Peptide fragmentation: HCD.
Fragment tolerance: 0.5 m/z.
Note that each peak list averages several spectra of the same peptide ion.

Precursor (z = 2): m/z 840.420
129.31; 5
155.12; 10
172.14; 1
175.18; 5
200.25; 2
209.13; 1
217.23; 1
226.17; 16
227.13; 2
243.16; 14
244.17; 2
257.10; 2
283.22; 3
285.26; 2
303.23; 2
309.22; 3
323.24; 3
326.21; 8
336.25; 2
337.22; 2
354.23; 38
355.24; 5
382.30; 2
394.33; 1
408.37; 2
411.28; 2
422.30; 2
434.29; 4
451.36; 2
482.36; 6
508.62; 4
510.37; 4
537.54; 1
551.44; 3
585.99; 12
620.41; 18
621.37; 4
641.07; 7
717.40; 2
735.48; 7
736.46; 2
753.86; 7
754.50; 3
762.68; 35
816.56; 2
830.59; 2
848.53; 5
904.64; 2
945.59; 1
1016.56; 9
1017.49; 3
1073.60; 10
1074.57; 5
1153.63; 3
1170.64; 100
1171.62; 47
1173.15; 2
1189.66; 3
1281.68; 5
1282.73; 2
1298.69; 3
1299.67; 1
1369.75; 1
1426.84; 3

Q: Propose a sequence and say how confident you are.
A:
1. GVPGAQPGPALDWMQR (confidence 0.99)

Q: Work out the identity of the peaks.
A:
175.18 y(1)
303.23 y(2)
434.29 y(3)
620.41 y(4)
735.48 y(5)
848.53 y(6)
1016.56 y(8)
1073.60 y(9)
1170.64 y(10)
585.99 y(10) 2+
1298.69 y(11)
1426.84 y(13)
762.68 y(14) 2+
382.30 b(5)
510.37 b(6)
945.59 b(11)
285.26 y(2)-H2O
717.40 y(5)-H2O
1153.63 y(10)-NH3
1281.68 y(11)-NH3
129.31 a(2)
226.17 a(3)
283.22 a(4)
354.23 a(5)
482.36 a(6)
621.37 y(4) isotope
736.46 y(5) isotope
1017.49 y(8) isotope
1074.57 y(9) isotope
1171.62 y(10) isotope
1282.73 y(11)-NH3 isotope
1299.67 y(11) isotope

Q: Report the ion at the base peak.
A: The annotation at m/z 1170.64 is y(10), which stands for the last 10 residues (PGPALDWMQR), charge 1+.

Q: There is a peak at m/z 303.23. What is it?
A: You are looking at y(2) at m/z 303.23, which corresponds to the last 2 residues (QR), charge 1+.

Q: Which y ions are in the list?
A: y1, y2, y3, y4, y5, y6, y8, y9, y10, y11, y13 and y14.

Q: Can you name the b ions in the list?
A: b5, b6 and b11.